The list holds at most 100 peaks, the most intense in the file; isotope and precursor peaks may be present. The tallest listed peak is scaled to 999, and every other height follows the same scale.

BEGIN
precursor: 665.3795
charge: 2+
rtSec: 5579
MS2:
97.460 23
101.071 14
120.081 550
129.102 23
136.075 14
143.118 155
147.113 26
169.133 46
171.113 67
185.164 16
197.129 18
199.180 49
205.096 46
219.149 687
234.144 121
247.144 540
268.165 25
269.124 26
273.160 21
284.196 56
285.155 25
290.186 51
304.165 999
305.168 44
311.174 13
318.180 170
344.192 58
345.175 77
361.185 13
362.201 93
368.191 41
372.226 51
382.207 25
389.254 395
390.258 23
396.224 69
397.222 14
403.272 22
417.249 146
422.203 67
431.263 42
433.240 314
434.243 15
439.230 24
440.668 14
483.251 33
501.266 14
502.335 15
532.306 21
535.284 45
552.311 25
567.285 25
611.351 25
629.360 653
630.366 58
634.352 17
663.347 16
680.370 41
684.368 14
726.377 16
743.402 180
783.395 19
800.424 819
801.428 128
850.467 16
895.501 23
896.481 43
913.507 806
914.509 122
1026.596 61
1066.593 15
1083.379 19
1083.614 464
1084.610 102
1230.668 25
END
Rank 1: VFGIIGNPVAQSK (very high, 99%)
PTMs: none
Theoretical neutral mass: 1328.7452 Da
Intensity explained: 93%
Cleavages seen: 11 of 12
Protein match: Uncharacterized protein (CHLRE_08g380201v5, A0A2K3DHZ1)
Observed mass: 1328.744 Da
Order not fixed by the main ion series: V1-F2
Interpreted peaks: y1+ = 147.113, y2+ = 234.144, y3+ = 362.201, y4+ = 433.240, y5+ = 532.306, y6+ = 629.360, y7+ = 743.402, y8+ = 800.424, y9+ = 913.507, y10+ = 1026.596, y11+ = 1083.614, b2+ = 247.144, b3+ = 304.165, b4+ = 417.249, y1-H2O+ = 129.102, y3-H2O+ = 344.192, y3-NH3+ = 345.175, y6-H2O+ = 611.351, y7-NH3+ = 726.377, y8-NH3+ = 783.395, y9-H2O+ = 895.501, y9-NH3+ = 896.481, y11-NH3+ = 1066.593, b7-NH3+ = 684.368, a2+ = 219.149, a4+ = 389.254, internal-GI-CO = 143.118, internal-PV-CO = 169.133, internal-GI = 171.113, internal-PV = 197.129, internal-FG = 205.096, internal-PVA = 268.165, internal-GNP = 269.124, internal-GII = 284.196, internal-IGN = 285.155, internal-FGI = 318.180, internal-GNPV = 368.191, internal-IGNP = 382.207, internal-PVAQ = 396.224, internal-FGII = 431.263, immonium Q = 101.071, immonium F = 120.081, b3+ 13C = 305.168, a4+ 13C = 390.258, y4+ 13C = 434.243, y6+ 13C = 630.366, y8+ 13C = 801.428, y9+ 13C = 914.509, y11+ 13C = 1084.610

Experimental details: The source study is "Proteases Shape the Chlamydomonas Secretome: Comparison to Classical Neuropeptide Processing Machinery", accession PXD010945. Biological source: Chlamydomonas reinhardtii. Recorded for this sample: material: soluble secretome of mating gametes; extract: SDS-PAGE gel slice, tryptic digest. Cleaved with trypsin. The instrument in this experiment was Orbitrap Fusion.